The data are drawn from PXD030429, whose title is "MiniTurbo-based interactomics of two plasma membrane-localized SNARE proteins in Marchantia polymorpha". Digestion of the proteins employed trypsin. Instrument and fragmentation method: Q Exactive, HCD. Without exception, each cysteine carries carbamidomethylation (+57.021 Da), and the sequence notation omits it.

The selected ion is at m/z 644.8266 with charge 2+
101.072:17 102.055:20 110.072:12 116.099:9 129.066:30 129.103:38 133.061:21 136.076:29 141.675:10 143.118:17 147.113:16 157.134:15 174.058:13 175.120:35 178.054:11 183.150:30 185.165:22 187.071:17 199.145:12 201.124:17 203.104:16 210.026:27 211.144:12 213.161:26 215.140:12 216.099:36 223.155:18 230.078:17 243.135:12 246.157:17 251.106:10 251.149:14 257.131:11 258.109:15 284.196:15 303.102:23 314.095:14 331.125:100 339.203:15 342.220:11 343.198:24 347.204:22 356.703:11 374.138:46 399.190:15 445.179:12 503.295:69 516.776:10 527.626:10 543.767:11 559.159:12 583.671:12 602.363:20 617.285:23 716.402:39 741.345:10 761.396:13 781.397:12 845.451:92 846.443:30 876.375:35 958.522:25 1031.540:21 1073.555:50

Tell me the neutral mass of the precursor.
1287.639 Da [(m/z − 1.00728) × 2].

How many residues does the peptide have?
Residues: 12.

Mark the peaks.
175.120 = y1+ +R, 246.157 = y2+ +A, 347.204 = y3+ +T, 503.295 = y5+ +GV, 602.363 = y6+ +V, 716.402 = y7+ +N, 845.451 = y8+ +E, 958.522 = y9+ +I, 1073.555 = y10+ +D, 216.099 = b2+ +TN, 331.125 = b3+ +D, 314.095 = b3-NH3+, 102.055 = immonium E

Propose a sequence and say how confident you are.
TNDIENVGVTAR (confident, 99%)